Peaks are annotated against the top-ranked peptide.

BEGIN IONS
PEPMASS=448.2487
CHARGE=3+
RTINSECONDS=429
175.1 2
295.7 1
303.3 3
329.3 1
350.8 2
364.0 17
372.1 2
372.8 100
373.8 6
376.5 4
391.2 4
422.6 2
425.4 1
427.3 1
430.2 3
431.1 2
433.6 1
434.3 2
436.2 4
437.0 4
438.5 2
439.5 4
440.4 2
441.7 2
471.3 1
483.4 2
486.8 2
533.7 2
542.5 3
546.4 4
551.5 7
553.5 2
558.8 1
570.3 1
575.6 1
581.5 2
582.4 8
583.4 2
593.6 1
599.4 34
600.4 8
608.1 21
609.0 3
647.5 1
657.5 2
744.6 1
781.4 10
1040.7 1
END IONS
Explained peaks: 175.1 (y1 +R) | 303.3 (y2 +K) | 546.4 (y4 +NE) | 372.8 (y6²⁺ +PT) | 430.2 (y7²⁺ +D) | 486.8 (y8²⁺ +L) | 551.5 (y9²⁺ +E) | 608.1 (y10²⁺ +L) | 599.4 (b5) | 364.0 (y6-H2O²⁺) | 542.5 (y9-H2O²⁺) | 581.5 (b5-H2O) | 582.4 (b5-NH3) | 583.4 (b5-NH3 iso1) | 600.4 (b5 iso1)
Assignment: KLELDPTNEKR
Reliability: 0.99
Also possible: none in contention
PTMs: none; Chemical formula: C57H99N17O20; Theoretical neutral mass: 1341.7252 Da; Error: -0.7 ppm; Intensity explained: 74%; Bond coverage: 8 of 10; Measured neutral mass: 1341.724 Da; Stretches of unproven order: P6-T7, N8-E9

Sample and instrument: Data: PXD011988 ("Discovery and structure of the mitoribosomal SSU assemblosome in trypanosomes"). Species sampled: Trypanosoma brucei brucei TREU927. The sample: strain: TREU927; material: affinity-purified mitoribosomal small subunit assembly intermediate. Peptides were generated by digestion with trypsin. Acquisition was done on LTQ Orbitrap Elite. Fragment masses are of low resolution, good to about 0.5 m/z.